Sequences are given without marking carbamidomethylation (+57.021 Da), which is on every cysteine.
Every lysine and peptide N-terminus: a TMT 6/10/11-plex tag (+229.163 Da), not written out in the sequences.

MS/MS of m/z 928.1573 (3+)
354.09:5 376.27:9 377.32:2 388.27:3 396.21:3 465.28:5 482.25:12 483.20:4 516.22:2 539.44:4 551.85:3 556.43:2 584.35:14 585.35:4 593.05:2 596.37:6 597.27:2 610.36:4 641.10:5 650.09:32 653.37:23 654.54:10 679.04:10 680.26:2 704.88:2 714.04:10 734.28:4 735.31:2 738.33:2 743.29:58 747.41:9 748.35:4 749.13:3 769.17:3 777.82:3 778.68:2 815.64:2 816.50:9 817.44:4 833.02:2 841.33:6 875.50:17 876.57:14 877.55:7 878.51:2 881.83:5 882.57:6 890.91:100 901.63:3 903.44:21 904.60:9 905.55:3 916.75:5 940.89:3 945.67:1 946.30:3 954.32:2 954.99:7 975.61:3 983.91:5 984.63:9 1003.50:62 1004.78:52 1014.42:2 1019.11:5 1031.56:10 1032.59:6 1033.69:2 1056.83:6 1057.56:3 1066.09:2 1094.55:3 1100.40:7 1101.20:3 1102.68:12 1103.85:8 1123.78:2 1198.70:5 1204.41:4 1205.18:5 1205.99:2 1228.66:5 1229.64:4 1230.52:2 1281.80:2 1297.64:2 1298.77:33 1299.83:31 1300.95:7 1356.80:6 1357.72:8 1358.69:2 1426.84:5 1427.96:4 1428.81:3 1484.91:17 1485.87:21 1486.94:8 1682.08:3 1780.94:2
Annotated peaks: y1 +K (376.27) | y2 +Y (539.44) | y3 +G (596.37) | y4 +G (653.37) | y5 +Y (816.50) | y6 +S (903.44) | y7 +Q (1031.56) | y8 +A (1102.68) | y8^2+ (551.85) | y10 +PV (1298.77) | y10^2+ (650.09) | y11 +Q (1426.84) | y11^2+ (714.04) | y12^2+ +Q (777.82) | y14^2+ +PQ (890.91) | b2 +SA (388.27) | b4 +PV (584.35) | b5 +Y (747.41) | b6 +Q (875.50) | b7 +Q (1003.50) | b9 +PQ (1228.66) | b10 +Q (1356.80) | b10^2+ (679.04) | b11 +Q (1484.91) | b11^2+ (743.29) | y1 isotope (377.32) | b4 isotope (585.35) | y3 isotope (597.27) | y4 isotope (654.54) | b5 isotope (748.35) | y5 isotope (817.44) | y6 isotope (904.60) | y7 isotope (1032.59) | y8 isotope (1103.85) | b9 isotope (1229.64) | y10 isotope (1299.83) | y11 isotope (1427.96)
Shortlist:
- SAPVYQQPQQQPVAQSYGGYK [0.99]
Modifications: only the fixed ones; Elemental formula: C120[13C]8H194N30[15N]2O37; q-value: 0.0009; Source protein: LIM and SH3 domain protein 1 (LASP1, Q14847); Residues: 167-187; Species: Homo sapiens; Measured neutral mass: 2781.450 Da; Stretches of unproven order: S1-A2, P3-V4, P8-Q9, P12-V13

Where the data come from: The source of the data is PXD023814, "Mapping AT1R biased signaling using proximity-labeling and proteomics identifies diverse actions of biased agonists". Source organism: Homo sapiens. Recorded for this sample: material: cells (streptavidin-enriched proximity-labeled proteins); genotype: doxycycline-inducible AT1R-APEX overexpression; extract: biotin-streptavidin enrichment; method: TMT multiplexed labeling, Orbitrap. The peptides result from digestion with trypsin. Fragmentation: CID. Fragments were measured at unit resolution, so match them within 0.5 m/z.